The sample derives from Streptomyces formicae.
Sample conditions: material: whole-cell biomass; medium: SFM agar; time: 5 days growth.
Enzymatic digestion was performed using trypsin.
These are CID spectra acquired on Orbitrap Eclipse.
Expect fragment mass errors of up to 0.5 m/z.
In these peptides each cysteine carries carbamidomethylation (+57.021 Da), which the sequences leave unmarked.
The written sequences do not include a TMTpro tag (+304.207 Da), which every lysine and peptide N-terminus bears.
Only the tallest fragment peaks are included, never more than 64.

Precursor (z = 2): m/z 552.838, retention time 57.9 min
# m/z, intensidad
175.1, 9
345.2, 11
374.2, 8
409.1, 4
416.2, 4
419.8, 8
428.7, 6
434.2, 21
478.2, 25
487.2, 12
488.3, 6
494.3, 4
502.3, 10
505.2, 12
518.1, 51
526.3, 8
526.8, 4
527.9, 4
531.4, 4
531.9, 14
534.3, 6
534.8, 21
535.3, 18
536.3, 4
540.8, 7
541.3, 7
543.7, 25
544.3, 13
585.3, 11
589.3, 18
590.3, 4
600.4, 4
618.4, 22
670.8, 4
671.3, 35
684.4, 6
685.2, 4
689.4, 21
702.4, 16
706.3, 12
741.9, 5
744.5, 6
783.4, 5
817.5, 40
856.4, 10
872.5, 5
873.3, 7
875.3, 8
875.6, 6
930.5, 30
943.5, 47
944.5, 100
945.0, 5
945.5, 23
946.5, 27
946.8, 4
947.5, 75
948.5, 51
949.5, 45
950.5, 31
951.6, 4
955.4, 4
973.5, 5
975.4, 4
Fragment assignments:
ion	m/z
y1+ +R	175.1
y3+ +QL	416.2
y6+ +ALA	671.3
b1+ +E	434.2
b2+ +A	505.2
b3+ +L	618.4
b4+ +A	689.4
b5+ +Q	817.5
b6+ +L	930.5
y4+ or b2-H2O+	487.2
p-H2O++	543.7
Proposed peptide: EALAQLR, probability 99%
Explained intensity: 22% | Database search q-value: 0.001 | Residues the ladder does not order: none